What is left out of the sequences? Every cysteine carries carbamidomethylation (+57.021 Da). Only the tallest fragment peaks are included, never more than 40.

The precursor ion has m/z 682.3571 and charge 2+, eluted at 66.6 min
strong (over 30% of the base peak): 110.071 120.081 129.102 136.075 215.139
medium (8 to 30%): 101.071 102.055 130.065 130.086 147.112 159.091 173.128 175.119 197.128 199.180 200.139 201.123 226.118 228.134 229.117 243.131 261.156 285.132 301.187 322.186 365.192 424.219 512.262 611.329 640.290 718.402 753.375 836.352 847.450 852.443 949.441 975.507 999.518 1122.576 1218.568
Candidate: [Carbamyl]-ALHFVISEYNK - good, 85%
Modifications: carbamylation on the N-terminus; Precursor error: +4.7 ppm; Share of listed intensity explained: 64%; Backbone bonds with an ion: 8 of 10; Source protein: Cystatin-SA (CST2, P09228); Location: 47-57; Precursor neutral mass: 1362.700 Da; Order not fixed by the main ion series: A1-L2, S7-E8
Annotation:
120.081  Imm-F
110.071  Imm-H
136.075  Imm-Y
129.102  y1-H2O
365.192  b3
147.112  y1
201.123  internal-IS
261.156  y2
512.262  b4
611.329  b5
200.139  a2
999.518  y8
228.134  b2
852.443  y7
285.132  internal-HF
130.086  y1-NH3
173.128  internal-IS-CO
424.219  y3
753.375  y6
102.055  Imm-E
640.290  y5

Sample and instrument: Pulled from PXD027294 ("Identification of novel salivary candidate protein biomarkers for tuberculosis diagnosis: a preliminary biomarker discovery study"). The sample analysed here came from Homo sapiens. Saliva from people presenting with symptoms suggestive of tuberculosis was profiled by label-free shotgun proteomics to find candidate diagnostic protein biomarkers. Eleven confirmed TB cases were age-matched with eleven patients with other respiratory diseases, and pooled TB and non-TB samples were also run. Experimental condition: material: saliva. Proteolysis: trypsin. Setup: Q Exactive, HCD.